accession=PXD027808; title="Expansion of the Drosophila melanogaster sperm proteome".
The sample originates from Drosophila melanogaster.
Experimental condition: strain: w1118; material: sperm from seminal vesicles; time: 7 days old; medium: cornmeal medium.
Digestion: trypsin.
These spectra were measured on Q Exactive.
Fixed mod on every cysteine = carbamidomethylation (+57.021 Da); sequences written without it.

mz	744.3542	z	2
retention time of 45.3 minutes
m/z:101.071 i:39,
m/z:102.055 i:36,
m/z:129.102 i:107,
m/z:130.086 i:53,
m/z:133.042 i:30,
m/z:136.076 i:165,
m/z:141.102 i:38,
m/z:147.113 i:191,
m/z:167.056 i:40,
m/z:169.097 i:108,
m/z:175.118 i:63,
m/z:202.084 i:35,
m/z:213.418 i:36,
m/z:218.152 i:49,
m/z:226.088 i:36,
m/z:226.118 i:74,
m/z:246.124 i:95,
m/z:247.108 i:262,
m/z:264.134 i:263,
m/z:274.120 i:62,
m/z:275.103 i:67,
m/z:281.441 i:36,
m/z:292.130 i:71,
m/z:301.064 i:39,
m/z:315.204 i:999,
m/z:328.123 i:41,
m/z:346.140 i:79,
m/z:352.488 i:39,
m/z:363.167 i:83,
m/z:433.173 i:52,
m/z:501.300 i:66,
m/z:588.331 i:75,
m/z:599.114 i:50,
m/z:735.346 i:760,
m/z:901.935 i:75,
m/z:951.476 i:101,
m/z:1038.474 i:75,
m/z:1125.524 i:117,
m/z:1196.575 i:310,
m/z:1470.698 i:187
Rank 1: QYASSSEFSSVPAK
ID confidence: 99%
PTMs: none; Chemical formula: C65H98N16O24; Cleavages seen: 8 of 13; Stretches of unproven order: Q1-Y2, S6-F8, S10-V11
Fragment ions: 101.07 = a1, 102.06 = imm(E), 129.10 = y1-H2O, 130.09 = y1-NH3, 136.08 = imm(Y), 141.10 = int(PA-CO), 147.11 = y1, 169.10 = int(PA), 218.15 = y2, 264.13 = a2, 274.12 = b2-H2O, 275.10 = b2-NH3, 292.13 = b2, 315.20 = y3, 346.14 = b3-NH3, 363.17 = b3, 433.17 = b4-NH3, 501.30 = y5, 588.33 = y6, 735.35 = precursor-H2O^2, 951.48 = y9, 1125.52 = y11, 1196.58 = y12